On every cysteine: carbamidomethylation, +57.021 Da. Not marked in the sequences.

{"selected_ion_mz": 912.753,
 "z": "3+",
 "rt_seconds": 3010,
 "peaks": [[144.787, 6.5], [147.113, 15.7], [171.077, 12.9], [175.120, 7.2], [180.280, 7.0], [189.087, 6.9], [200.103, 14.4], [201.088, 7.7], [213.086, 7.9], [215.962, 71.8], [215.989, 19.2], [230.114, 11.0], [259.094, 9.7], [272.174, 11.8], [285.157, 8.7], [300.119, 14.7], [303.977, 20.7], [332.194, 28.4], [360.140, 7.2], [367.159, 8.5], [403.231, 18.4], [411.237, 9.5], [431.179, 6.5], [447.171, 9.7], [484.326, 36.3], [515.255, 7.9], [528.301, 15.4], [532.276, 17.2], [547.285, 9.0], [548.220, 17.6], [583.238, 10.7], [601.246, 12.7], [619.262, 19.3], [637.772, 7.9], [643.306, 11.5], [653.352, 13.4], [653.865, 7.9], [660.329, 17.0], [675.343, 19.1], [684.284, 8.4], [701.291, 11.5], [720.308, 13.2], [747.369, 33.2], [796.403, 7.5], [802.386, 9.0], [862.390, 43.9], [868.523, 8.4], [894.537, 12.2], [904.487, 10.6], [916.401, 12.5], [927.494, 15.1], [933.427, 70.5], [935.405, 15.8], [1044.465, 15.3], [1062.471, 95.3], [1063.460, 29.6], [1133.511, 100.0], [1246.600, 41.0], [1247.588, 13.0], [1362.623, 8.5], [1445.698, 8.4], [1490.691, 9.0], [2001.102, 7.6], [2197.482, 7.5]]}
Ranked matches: {"STEETATDVQTQAQLAEADSQEAGQK": 0.99}
Molecular formula: C109H178N32O50; Theoretical neutral mass: 2735.2370 Da; Backbone bonds with an ion: 18 of 25; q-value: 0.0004; Protein: A-kinase anchoring protein 12 (AKAP12, A0A3Q1MSB2); Location: 1526-1551; Residues the ladder does not order: S1-T2, D8-Q10, T11-Q12, A16-E17, G24-Q25
Identified fragments: y11 1133.511, b10 1062.471, y9 933.427, y8 862.390, y12 1246.600, y7 747.369, y3 332.194, b6 619.262, y4 403.231, b5 548.220, y5 532.276, y6 660.329, y1 147.113, b10-H2O 1044.465, b3-H2O 300.119, internal QA 200.103, b7 720.308, b2-H2O 171.077, b6-H2O 601.246, b9-H2O 916.401, y6-NH3 643.306, internal QT 230.114, b4 447.171, internal EE 259.094, b13 1362.623, y14 1445.698, y5-NH3 515.255, internal AE 201.088, internal TEE 360.140, b2 189.087, internal EETA 431.179

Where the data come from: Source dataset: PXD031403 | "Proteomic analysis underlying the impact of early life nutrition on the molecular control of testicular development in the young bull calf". The sample derives from Bos taurus. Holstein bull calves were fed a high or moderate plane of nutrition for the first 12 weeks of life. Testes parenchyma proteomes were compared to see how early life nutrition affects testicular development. Sample conditions: material: testes parenchyma. Digestion of the proteins employed trypsin. Acquisition: HCD on Q Exactive.